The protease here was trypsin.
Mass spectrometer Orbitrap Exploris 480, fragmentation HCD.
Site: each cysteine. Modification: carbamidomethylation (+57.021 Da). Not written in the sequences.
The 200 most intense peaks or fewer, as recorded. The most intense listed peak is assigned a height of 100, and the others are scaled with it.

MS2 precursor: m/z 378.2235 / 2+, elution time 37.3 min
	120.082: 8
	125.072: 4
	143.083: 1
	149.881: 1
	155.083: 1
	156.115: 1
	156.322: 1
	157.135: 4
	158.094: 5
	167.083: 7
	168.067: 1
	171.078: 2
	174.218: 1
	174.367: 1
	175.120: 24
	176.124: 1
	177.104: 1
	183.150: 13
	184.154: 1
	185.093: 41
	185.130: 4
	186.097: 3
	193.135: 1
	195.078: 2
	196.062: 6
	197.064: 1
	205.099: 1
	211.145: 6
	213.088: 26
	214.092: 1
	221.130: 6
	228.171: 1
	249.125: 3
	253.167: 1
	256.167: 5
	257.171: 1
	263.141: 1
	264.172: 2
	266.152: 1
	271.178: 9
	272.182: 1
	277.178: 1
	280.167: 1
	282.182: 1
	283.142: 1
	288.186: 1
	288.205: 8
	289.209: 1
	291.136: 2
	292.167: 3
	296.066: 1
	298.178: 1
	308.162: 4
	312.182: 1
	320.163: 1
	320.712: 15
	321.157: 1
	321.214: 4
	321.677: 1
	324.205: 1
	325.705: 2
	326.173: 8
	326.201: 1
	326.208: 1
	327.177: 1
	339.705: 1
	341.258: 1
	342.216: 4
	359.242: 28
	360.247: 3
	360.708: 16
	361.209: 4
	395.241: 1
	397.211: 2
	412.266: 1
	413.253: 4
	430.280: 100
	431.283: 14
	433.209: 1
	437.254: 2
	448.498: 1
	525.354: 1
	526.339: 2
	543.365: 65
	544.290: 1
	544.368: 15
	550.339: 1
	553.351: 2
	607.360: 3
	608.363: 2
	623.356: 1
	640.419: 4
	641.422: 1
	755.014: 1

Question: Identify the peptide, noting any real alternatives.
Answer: DPLAALR, very high, 99%

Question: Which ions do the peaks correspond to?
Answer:
- internal-AA, 143.083
- internal-LA-28, 157.135
- y1-17, 158.094
- y1, 175.120
- y1 isotope, 176.124
- internal-PL-28, 183.150
- internal-PL-28 isotope, 184.154
- a2, 185.093
- internal-LA, 185.130
- a2 isotope, 186.097
- b2-18, 195.078
- internal-PL, 211.145
- b2, 213.088
- b2 isotope, 214.092
- internal-LAA, 256.167
- internal-LAA isotope, 257.171
- y2-17, 271.178
- y2-17 isotope, 272.182
- internal-PLA, 282.182
- y2, 288.205
- y2 isotope, 289.209
- a3, 298.178
- b3-18, 308.162
- y6^2, 320.712
- y6^2 isotope, 321.214
- b3, 326.173
- b3 isotope, 327.177
- y3-17, 342.216
- y3, 359.242
- y3 isotope, 360.247
- b4, 397.211
- y4-17, 413.253
- y4, 430.280
- y4 isotope, 431.283
- y5-17, 526.339
- y5, 543.365
- y5 isotope, 544.368
- y6, 640.419
- y6 isotope, 641.422

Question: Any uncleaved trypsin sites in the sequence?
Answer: None.